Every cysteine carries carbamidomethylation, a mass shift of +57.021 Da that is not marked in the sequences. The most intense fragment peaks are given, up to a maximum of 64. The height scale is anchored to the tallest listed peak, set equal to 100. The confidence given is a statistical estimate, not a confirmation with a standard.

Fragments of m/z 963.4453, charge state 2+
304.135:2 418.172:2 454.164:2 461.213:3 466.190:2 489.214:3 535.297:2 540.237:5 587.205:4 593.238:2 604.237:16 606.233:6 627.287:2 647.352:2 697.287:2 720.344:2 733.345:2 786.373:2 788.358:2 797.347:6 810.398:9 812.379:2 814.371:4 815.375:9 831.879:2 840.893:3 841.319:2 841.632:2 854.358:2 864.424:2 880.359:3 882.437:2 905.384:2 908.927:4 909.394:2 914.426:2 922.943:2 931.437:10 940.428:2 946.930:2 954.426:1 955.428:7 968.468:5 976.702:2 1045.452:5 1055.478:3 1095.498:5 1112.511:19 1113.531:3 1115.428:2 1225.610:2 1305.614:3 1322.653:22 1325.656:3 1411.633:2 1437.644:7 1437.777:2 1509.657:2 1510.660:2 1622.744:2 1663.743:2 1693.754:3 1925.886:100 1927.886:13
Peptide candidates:
1) M(+15.99)VGNADPIGSSAYNDALSK | secure
Mods: oxidation on M1
Chemical formula: C80H128N22O31S
Precursor mass error: -3.9 ppm
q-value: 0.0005
Explained peaks:
* 1925.886 = prec
* 1322.653 = y13
* 1112.511 = y11
* 604.237 = b6
* 810.398 = y7
* 797.347 = b8-NH3
* 968.468 = y9
* 1045.452 = b11
* 540.237 = b6-CH4SO
* 1095.498 = y11-NH3
* 587.205 = b6-NH3
* 814.371 = b8
* 489.214 = b5
* 461.213 = a5
* 1305.614 = y13-NH3
* 418.172 = b4
* 786.373 = a8
* 1622.744 = y16
* 1225.610 = y12
* 304.135 = b3
* 940.428 = b10-H2O
* 854.358 = b9-NH3
* 831.879 = y17-NH3²⁺
* 864.424 = y8-NH3
* 954.426 = prec-H2O²⁺

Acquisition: Digestion: trypsin. Instrument for these spectra: timsTOF Pro.